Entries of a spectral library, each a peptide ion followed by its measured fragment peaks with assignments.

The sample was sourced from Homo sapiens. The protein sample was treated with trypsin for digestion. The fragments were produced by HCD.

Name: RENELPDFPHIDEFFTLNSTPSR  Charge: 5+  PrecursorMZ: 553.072
102.056 5 imm. E
103.055 3
110.072 2 imm. H
120.081 39 imm. F
130.050 2
175.119 5 y1
180.106 1 y3^2+
187.144 5 internal TL-CO
202.082 1 internal NS
205.103 1
205.107 6
213.087 5 internal PD
215.140 2 internal TL
228.134 2 internal LN
231.113 3
235.119 2 internal PH
286.151 1 b2
342.178 3 y3-NH3
359.204 28 y3
378.181 1
400.194 12 b3
460.252 7 y4
476.215 2
501.242 16 b8^2+
511.262 4
512.212 1 b4-NH3
529.237 100 b4
535.752 2
547.285 20 y5
549.749 2
594.267 4 internal PDFPH
614.326 2 a5
625.305 3
642.322 16 b5
644.299 5 y6-NH3
661.327 36 y6
664.802 5
672.296 2
707.352 4 internal PDFPHI
739.343 2 internal PHIDEF
756.401 3 y7-H2O
757.383 4 y7-NH3
774.413 8 y7
796.871 4 b13^2+
822.379 3
854.401 2 b7
856.410 1
858.429 3 y8-NH3
870.408 5 b14^2+
875.460 7 y8
886.411 2
944.441 2
951.422 7
985.961 2 b16-NH3^2+
1022.529 2 y9
1098.490 12
1245.559 5
1328.593 4
1346.609 3
Estimated confidence: 0.99

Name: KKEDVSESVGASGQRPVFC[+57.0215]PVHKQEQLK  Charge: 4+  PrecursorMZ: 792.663
110.071 20 imm. H
129.102 88 b2^2+
130.086 11 y1-NH3
147.113 27 y1
169.134 4
189.087 5 internal SE-CO
217.083 11 internal SE
222.161 7
245.078 12 internal ED
257.197 31 b2
260.198 9 y2
304.115 4 internal SES
348.189 21
386.243 13 b3
413.169 5
455.759 38 y7^2+
487.763 5
501.265 18 b4
553.819 11 y9^2+
565.791 4 b11^2+
600.337 20 b5
645.357 11 y5
658.343 15
678.675 8
687.366 5 b6
688.338 9
721.366 68
721.866 76
722.711 17 y19^3+
725.864 16
726.362 22
734.367 8
734.875 11
743.377 77
743.880 83
749.393 9
750.142 5
756.396 18
760.638 36 y27^4+
760.888 71 y27^4+ iso1
761.138 87 y27^4+ iso2
773.452 30 y6
774.445 4
775.150 4
780.395 5
781.909 11
782.405 13
784.157 5
784.392 9
785.083 10
785.416 22
788.168 26 precursor-H2O^4+
788.411 73 precursor-NH3^4+
788.658 100 precursor-NH3^4+ iso1
788.906 94 precursor-NH3^4+ iso2
790.432 42
794.400 21
799.397 8 b7-NH3
805.432 5 y13^2+
805.931 8 y13^2+ iso1
827.764 9 y22^3+
841.764 9 b23^3+
842.435 12
856.772 32 y23^3+
884.451 5 b24^3+
889.802 10 y24^3+
890.130 30 y24^3+ iso1
903.445 10 b8
910.508 34 y7
916.468 13
927.800 12
928.784 15
951.492 12 b18^2+
965.151 10
970.153 5 b26^3+
970.503 8
970.822 14
971.158 39 y26^3+
976.025 11 y16^2+
986.501 13
1002.506 20 b9
1007.843 26 b27^3+
1010.527 10 y17-H2O^2+
1013.850 23 y27^3+
1019.538 18 y17^2+
1021.024 8
1031.511 17 b19^2+
1032.013 24 b19^2+ iso1
1055.060 13 y18^2+
1083.569 49 y19^2+
1106.634 13 y9
1116.079 4
1129.569 20 b21^2+
1133.104 10 y20^2+
1133.591 15
1176.613 9 y21^2+
1177.115 22 y21^2+ iso1
1241.633 8
1284.645 12 y23^2+
2911.115 6
Estimated confidence: 0.99

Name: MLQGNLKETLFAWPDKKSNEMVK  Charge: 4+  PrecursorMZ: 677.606
120.081 3 imm. F
129.102 3 y1-H2O
147.113 1 y1
159.092 5 imm. W
172.116 4
217.138 32 a2
242.150 1
245.133 15 b2
373.193 3 b3
482.268 6 y8^2+
508.268 2 b9^2+
527.271 1 y13^3+
527.604 4
551.312 1
556.300 3 b10-NH3^2+
564.812 3 b10^2+
565.306 4
588.311 9 y10^2+
612.323 3
612.577 2
616.565 1
616.826 7
617.074 3
644.848 1 y22^4+
645.099 5
645.347 4
657.338 1 b6
665.856 8
666.111 1
666.605 1
673.354 13 precursor-NH3^4+
673.601 11 precursor-NH3^4+ iso1
681.351 5 y11^2+
681.854 5 y11^2+ iso1
687.943 4
688.926 3
716.868 8 y12^2+
717.370 12 y12^2+ iso1
760.415 1
773.402 1
779.074 13 y20^3+
779.412 38
790.402 16 y13^2+
790.906 19 y13^2+ iso1
810.758 1
815.761 5
816.093 20
816.423 36
821.767 32 y21^3+
822.098 100
846.948 5 y14^2+
848.108 2
850.899 1
859.464 11 y22^3+
859.791 46
860.784 6
863.112 1
897.966 2
961.995 4 y16^2+
962.491 6 y16^2+ iso1
1128.612 3 b10
1175.616 2 y10
1346.730 2 b12
Estimated confidence: 0.99

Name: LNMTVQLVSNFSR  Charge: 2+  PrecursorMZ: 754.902
177.113 8
180.525 8
194.211 9
202.199 9
228.135 51 b2
239.096 13
443.758 13
454.986 13
464.957 49
541.284 13 b5-H2O
557.525 14
559.437 13
610.293 63 y5
652.631 12
709.371 78 y6
736.304 14
739.860 12
757.255 13
822.450 55 y7
950.506 100 y8
1049.573 54 y9
1124.485 13
1150.631 45 y10
1255.234 15
1371.419 15
Estimated confidence: 0.99